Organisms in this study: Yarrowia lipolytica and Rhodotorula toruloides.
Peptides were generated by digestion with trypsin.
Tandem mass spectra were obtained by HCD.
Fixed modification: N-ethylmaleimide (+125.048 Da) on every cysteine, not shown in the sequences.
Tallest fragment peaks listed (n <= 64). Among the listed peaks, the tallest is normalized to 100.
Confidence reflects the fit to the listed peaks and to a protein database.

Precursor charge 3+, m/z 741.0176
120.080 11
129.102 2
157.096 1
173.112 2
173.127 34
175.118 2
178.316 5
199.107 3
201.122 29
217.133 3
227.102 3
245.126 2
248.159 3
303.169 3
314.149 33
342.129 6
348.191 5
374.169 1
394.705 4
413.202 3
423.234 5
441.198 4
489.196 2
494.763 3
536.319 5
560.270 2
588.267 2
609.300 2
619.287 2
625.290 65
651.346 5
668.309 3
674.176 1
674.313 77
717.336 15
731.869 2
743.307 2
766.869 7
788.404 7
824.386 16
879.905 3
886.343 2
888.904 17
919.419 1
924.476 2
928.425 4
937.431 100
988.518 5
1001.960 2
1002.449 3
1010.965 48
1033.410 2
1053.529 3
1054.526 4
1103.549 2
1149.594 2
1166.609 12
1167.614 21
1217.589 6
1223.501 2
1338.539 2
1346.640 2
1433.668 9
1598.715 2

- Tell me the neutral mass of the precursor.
  The neutral mass is 2220.031 Da, from (m/z − 1.00728) × 3.

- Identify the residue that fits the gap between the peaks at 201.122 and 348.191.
  Spacing 147.069 -> phenylalanine (F), residue mass 147.068.

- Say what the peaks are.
  - y1 +R, 175.118
- y3 +FT, 423.234
- y4 +I, 536.319
- y5 +D, 651.346
- y6 +H, 788.404
- y6^2+, 394.705
- y8 +SL, 988.518
- y8^2+, 494.763
- y9 +D, 1103.549
- y10 +N, 1217.589
- y10^2+, 609.300
- y11 +E, 1346.640
- y12^2+ +S, 717.336
- y13^2+ +V, 766.869
- y14^2+ +D, 824.386
- y15^2+ +E, 888.904
- y16^2+ +P, 937.431
- y16^3+, 625.290
- y17^2+ +F, 1010.965
- y17^3+, 674.313
- b2 +TV, 201.122
- b3 +F, 348.191
- y15-H2O^2+, 879.905
- y16-H2O^2+, 928.425
- y17-H2O^2+, 1001.960
- y17-NH3^2+, 1002.449
- a2, 173.127
- internal-PE-CO, 199.107
- internal-FP-CO, 217.133
- internal-PE, 227.102
- internal-FP, 245.126
- internal-PED, 342.129
- internal-FPE, 374.169
- internal-PEDV, 441.198
- internal-FPED, 489.196
- Imm-F, 120.080

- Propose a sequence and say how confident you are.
  TVFPEDVSENDSLHDIFTR (secure, 99%)